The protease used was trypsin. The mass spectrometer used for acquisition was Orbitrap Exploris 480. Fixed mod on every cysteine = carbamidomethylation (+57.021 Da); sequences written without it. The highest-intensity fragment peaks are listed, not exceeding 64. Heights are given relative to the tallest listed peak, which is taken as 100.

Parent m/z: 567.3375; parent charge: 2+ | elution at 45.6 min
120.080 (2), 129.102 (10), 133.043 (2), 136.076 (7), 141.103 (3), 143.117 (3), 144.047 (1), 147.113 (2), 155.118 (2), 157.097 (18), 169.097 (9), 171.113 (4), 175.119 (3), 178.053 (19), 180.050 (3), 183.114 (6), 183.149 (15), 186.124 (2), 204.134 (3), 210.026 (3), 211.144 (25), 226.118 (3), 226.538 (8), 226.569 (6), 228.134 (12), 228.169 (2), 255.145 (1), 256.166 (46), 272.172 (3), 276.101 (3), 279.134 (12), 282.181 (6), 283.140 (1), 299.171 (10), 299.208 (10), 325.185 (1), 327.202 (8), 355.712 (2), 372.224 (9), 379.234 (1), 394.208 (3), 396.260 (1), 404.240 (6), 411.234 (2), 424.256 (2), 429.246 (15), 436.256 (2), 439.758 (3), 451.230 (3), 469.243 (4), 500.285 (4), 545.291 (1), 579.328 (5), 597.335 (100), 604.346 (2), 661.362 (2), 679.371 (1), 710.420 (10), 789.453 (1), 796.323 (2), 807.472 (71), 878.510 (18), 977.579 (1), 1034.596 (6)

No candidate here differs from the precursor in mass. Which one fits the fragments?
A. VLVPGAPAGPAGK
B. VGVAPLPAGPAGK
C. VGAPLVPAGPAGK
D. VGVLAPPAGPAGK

B - VGVAPLPAGPAGK.

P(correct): 0.99
What each peak is: y7+ 597.335 | y9+ 807.472 | b3+ 256.166 | internal-PL 211.144 | b2+ 157.097 | y10+ 878.510 | internal-PL-CO 183.149 | y5+ 429.246 | internal-GVA 228.134 | y7++ 299.171 | y8+ 710.420 | a2+ 129.102 | a4+ 299.208 | internal-AP 169.097 | y4+ 372.224 | b4+ 327.202 | internal-APL 282.181 | y9++ 404.240 | y12+ 1034.596 | y6+ 500.285 | internal-VA 171.113 | y2+ 204.134 | internal-VA-CO 143.117 | internal-PAG 226.118 | internal-PAGPA 394.208 | y10++ 439.758 | internal-AP-CO 141.103 | internal-PAGPAG 451.230 | internal-PLPAG 436.256 | y2-H2O+ 186.124 | a3+ 228.169 | y1+ 147.113 | y8++ 355.712 | b5+ 424.256 | a5+ 396.260 | internal-GVAP 325.185 | internal-APLP 379.234 | internal-GPAG 283.140 | y11+ 977.579